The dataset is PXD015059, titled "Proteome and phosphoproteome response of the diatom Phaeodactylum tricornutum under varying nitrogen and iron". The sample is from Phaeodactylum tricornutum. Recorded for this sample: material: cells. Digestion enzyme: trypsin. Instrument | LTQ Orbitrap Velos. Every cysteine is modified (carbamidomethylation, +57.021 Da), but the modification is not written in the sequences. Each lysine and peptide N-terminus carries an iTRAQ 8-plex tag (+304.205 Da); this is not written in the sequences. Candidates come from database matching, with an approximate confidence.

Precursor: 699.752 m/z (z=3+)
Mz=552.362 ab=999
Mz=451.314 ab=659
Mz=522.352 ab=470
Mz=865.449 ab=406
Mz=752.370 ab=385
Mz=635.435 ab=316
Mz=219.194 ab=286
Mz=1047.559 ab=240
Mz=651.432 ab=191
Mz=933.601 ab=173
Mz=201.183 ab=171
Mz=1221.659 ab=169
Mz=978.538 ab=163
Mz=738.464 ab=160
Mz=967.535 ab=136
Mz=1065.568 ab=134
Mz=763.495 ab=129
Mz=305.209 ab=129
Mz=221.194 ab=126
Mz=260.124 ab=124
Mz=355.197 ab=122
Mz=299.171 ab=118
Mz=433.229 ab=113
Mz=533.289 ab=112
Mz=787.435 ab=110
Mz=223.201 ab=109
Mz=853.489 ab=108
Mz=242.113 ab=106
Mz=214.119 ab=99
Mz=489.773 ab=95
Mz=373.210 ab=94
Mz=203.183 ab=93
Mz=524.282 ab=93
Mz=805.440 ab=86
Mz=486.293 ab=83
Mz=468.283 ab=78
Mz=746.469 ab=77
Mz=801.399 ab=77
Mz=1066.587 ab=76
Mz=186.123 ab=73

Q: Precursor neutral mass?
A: 2096.234 Da; that is (m/z − 1.00728) times 3.

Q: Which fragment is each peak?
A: y1 = 451.314; y2 = 522.352; y3 = 635.435; y4 = 763.495; y6 = 933.601; b5 = 752.370; b6 = 865.449; b7 = 978.538; b8 = 1065.568; b10 = 1221.659; y4-NH3 = 746.469; b8-H2O = 1047.559; int GLQ = 299.171; intact tag = 305.209

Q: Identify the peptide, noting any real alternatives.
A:
* SSGSEILSVGLQLAK - 0.99